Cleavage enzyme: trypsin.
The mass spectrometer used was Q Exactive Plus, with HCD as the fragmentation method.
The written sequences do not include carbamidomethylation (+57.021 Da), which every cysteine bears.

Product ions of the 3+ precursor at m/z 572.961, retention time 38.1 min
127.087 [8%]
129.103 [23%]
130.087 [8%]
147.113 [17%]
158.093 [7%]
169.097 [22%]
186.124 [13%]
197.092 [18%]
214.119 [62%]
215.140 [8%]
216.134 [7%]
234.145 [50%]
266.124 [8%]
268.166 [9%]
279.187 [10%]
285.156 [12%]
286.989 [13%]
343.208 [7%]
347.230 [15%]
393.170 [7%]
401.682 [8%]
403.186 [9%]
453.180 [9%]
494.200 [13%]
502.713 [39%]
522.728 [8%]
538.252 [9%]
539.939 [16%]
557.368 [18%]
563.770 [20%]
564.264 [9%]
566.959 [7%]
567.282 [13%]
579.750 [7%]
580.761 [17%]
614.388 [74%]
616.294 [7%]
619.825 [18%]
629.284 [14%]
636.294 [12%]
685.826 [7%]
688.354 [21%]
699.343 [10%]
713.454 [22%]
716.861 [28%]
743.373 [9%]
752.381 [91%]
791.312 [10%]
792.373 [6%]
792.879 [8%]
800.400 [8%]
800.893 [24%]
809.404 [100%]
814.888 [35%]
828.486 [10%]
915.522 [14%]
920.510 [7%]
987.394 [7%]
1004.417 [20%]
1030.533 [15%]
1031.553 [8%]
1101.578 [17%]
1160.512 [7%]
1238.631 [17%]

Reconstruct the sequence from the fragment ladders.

The neutral mass of the precursor (m/z 572.961, 3+) is 1715.861 Da.

y ladder (C-terminus first), start = water + proton (19.018):
y1 147.113: +128.095 = K
y2 234.145: +87.032 = S
y3 347.230: +113.085 = L/I
y5 557.368: +210.138 = perhaps L/I + P (order unknown)
y6 614.388: +57.020 = G
y7 713.454: +99.066 = V
y8 828.486: +115.032 = D
y9 915.522: +87.036 = S
y10 1030.533: +115.011 = D
y11 1101.578: +71.045 = A
y12 1238.631: +137.053 = H
MH+ exceeds the last y ion by 478.24, corresponding to a stretch of undetermined residues

In the b series, reading runs from the N-terminus and begins at a proton (1.007):
b2 214.119: +213.112 = perhaps G + R, or N + V (order unknown)
b3 285.156: +71.037 = A
b(n) 616.294: +331.138 = a stretch of undetermined residues
b(n) 1004.417: +388.123 = a stretch of undetermined residues
b(n) 1160.512: +156.095 = perhaps R, or G + V (order unknown)

The complement of y 1238.631 lies 194.09 from b 285.156: perhaps G + H, or P + P (order unknown)

Partial sequence: <213.112>A<194.09>HADSDVG<210.138>LSK. Read L as L or I.

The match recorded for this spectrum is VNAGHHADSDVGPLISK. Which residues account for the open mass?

213.112 Da is VN, whose residues add up to 213.111.
194.09 Da is GH, whose residues add up to 194.080.
210.138 Da is PL, whose residues add up to 210.137.
Calculated mass 1715.859 Da; observed 1715.861 Da.

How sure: very high, 99%
Fragment matches: 129.103 y1-H2O; 130.087 y1-NH3; 147.113 y1; 186.124 a2; 197.092 b2-NH3; 214.119 b2; 216.134 y2-H2O; 234.145 y2; 266.124 internal-AGH; 268.166 internal-GPL; 279.187 y5++; 285.156 b3; 347.230 y3; 393.170 b8-NH3++; 401.682 b8++; 403.186 internal-AGHH; 494.200 b10-NH3++; 502.713 b10++; 539.939 y16+++; 557.368 y5; 566.959 precursor-H2O+++; 567.282 precursor-NH3+++; 580.761 b12++; 614.388 y6; 616.294 b6; 619.825 y12++; 629.284 b13++; 685.826 b14++; 688.354 y13++; 713.454 y7; 716.861 y14++; 743.373 y15-H2O++; 752.381 y15++; 800.400 y16-H2O++; 800.893 y16-NH3++; 809.404 y16++; 828.486 y8; 915.522 y9; 987.394 b10-NH3; 1004.417 b10; 1030.533 y10; 1101.578 y11; 1160.512 b12; 1238.631 y12